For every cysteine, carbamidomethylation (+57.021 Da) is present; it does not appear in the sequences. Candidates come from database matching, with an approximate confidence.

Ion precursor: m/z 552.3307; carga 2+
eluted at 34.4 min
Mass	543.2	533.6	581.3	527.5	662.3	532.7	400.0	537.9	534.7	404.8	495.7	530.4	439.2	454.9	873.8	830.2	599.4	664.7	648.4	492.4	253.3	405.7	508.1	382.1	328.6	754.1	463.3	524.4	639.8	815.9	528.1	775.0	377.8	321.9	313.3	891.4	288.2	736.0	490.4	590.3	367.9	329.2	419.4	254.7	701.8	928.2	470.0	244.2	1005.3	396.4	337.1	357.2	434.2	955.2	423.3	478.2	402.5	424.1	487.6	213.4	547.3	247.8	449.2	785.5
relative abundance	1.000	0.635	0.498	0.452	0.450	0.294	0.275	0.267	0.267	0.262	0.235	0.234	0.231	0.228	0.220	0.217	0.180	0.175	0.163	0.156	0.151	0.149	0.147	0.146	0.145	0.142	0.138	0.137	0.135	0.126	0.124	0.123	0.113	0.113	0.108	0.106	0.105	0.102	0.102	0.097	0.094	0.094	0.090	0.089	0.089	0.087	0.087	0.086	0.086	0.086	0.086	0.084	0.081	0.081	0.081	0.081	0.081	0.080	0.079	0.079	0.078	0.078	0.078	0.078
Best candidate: no confident match
Measured neutral mass: 1102.647 Da

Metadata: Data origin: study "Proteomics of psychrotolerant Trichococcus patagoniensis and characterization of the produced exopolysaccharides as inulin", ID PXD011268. Species: Trichococcus patagoniensis. Sample details: strain: DSM 18806T; material: cells; treatment: growth at 0 °C; extract: French press lysate, in-gel tryptic digest; fraction: gel slice b. Peptides were generated by digestion with trypsin. Which instrument and fragmentation? LTQ Orbitrap and CID. Expect fragment mass errors of up to 0.5 m/z.